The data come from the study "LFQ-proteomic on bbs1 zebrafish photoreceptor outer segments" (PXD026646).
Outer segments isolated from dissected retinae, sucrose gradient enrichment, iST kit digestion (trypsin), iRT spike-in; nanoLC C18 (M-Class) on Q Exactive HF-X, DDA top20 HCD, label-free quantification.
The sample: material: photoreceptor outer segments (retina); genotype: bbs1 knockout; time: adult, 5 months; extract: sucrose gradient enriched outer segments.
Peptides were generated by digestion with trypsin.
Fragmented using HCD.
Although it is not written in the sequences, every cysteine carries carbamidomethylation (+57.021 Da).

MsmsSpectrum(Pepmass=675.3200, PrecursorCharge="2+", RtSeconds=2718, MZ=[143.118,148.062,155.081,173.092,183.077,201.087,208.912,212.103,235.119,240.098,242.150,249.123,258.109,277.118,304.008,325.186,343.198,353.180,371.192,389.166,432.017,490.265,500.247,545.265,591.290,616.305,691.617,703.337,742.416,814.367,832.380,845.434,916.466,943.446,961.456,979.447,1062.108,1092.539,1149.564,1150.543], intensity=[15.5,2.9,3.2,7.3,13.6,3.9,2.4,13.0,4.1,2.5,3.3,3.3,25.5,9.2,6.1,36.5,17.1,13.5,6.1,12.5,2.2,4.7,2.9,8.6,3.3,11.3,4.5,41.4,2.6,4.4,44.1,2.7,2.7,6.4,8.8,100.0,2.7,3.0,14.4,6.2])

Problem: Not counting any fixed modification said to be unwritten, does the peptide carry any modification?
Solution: None.

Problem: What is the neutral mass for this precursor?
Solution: Neutral mass = 2 × (m/z − 1.00728) = 1348.625 Da.

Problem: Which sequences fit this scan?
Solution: EAGIFESARPSGE
How sure: 99%

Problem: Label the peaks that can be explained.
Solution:
y9+ 979.447
y8+ 832.380
y7+ 703.337
b3+ 258.109
a4+ 343.198
y11+ 1149.564
b2-H2O+ 183.077
b4-H2O+ 353.180
y4+ 389.166
y6+ 616.305
FE internal 277.118
y5+ 545.265
a2+ 173.092
b4+ 371.192
y8-H2O+ 814.367
b2+ 201.087
AGI internal 242.150
FE-CO internal 249.123
y10+ 1092.539
y1+ 148.062
b5-H2O+ 500.247
b3-H2O+ 240.098

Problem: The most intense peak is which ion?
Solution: The signal at m/z 979.447 corresponds to y9+, namely the last 9 residues (FESARPSGE), charge 1+.

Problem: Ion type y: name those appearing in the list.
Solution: y1, y4, y5, y6, y7, y8, y9, y10 and y11.

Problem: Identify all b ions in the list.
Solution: b2, b3 and b4.